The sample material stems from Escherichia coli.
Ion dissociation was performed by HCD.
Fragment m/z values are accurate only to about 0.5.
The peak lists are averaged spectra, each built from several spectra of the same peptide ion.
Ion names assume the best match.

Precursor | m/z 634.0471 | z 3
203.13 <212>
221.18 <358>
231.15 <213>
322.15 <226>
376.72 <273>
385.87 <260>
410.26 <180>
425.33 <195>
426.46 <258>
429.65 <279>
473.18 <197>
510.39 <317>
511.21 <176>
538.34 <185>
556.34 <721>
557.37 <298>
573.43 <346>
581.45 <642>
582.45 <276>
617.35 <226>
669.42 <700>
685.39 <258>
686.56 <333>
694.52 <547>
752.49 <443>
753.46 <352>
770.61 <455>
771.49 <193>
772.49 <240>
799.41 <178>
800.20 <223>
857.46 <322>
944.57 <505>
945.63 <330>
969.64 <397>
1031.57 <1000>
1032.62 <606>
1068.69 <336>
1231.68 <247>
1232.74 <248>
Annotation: 510.39 (y4) | 581.45 (y5) | 694.52 (y6) | 857.46 (y7) | 944.57 (y8) | 473.18 (y8++) | 1031.57 (y9) | 1231.68 (y11) | 556.34 (b5) | 669.42 (b6) | 770.61 (b7) | 385.87 (b7++) | 425.33 (b4-H2O) | 538.34 (b5-H2O) | 752.49 (b7-H2O) | 426.46 (b8-H2O++) | 557.37 (b5 iso1) | 582.45 (y5 iso1) | 771.49 (b7 iso1) | 945.63 (y8 iso1) | 1032.62 (y9 iso1)
ID: KNVTIITVSSYIAHLLK [secure]
Modified residues: none
Monoisotopic mass: 1899.1193 Da
Explained intensity: 63%
Taxon: Escherichia coli
Residues whose order the peaks leave open: K1-I5, H14-K17